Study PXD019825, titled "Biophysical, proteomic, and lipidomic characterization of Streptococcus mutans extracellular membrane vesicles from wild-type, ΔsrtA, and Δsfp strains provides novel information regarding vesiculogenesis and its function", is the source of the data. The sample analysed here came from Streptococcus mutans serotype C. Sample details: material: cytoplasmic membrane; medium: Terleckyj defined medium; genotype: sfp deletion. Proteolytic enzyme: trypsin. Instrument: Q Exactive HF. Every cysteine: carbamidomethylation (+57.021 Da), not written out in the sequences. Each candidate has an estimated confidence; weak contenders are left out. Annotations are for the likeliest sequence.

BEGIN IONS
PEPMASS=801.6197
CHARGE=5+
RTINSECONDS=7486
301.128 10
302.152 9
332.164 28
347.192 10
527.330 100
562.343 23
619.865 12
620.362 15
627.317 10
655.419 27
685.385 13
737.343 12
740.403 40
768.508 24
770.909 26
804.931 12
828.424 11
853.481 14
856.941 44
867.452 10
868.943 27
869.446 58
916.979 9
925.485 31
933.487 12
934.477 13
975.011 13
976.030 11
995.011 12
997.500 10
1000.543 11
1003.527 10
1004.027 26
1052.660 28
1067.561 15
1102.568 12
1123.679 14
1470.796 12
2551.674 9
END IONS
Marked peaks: 527.330 [y5]; 655.419 [y6]; 768.508 [y7]; 1052.660 [y10]; 1123.679 [y11]; 562.343 [y11^2+]; 619.865 [y12^2+]; 685.385 [y13^2+]; 770.909 [y15^2+]; 828.424 [y16^2+]; 856.941 [y17^2+]; 627.317 [b5]; 740.403 [b6]; 853.481 [b7]; 1000.543 [b8]; 1470.796 [b12]; 868.943 [b14^2+]; 925.485 [b15^2+]; 975.011 [b16^2+]; 1003.527 [b17^2+]; 1067.561 [b19^2+]; 916.979 [b15-17^2+]; 995.011 [b17-17^2+]; 1102.568 [b20-17^2+]; 620.362 [y12^2+ 13C]
Top hit: QRQDVILFIDEIHEIVGAGSAGDGNMDAGNILKPALAR 98%
Monoisotopic mass: 4003.0585 Da
Share of listed intensity explained: 71%
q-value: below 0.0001
Protein: ATP-dependent Clp protease ATP-binding subunit (IGS65_005135, A0AAX1JZI0)
Location: 221-258
Taxon: Streptococcus mutans
Order not shown by the fragments: Q1-V5, I9-I12, H13-E14, A18-G19, S20-A21, G24-N25, G29-I31, P34-R38